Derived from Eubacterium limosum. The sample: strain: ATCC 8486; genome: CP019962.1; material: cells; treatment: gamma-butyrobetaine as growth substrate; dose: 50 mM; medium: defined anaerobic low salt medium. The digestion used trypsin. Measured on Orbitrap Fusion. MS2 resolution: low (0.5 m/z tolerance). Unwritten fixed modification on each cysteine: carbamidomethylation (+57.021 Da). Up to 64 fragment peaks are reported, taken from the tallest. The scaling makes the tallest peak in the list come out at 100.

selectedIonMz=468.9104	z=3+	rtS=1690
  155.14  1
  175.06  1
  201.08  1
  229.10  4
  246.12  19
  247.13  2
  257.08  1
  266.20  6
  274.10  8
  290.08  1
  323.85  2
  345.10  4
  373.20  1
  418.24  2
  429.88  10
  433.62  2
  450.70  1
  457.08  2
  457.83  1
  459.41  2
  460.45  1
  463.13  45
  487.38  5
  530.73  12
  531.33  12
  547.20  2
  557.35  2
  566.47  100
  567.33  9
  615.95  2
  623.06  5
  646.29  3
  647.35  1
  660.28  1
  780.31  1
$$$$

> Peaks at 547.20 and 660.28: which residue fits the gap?
A residue mass of 113.08, that of leucine or isoleucine (L/I), matches the observed gap of 113.08.

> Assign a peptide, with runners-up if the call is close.
CLASDIVDLKDR
Confidence in the match: 0.99
Competing matches: n/a

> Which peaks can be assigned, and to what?
531.33 y4 | 266.20 y4 2+ | 646.29 y5 | 323.85 y5 2+ | 429.88 y7 2+ | 487.38 y8 2+ | 530.73 y9 2+ | 566.47 y10 2+ | 623.06 y11 2+ | 274.10 b2 | 345.10 b3 | 547.20 b5 | 660.28 b6 | 615.95 b11 2+ | 557.35 y10-H2O 2+ | 246.12 a2 | 463.13 prec-H2O 3+ | 647.35 y5 13C

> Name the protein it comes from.
Formate--tetrahydrofolate ligase (fhs, A0AAC9QSG9), residues 208 to 219 (not unique: other genes encoding it, 2).

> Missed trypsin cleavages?
The count is 1, after K10.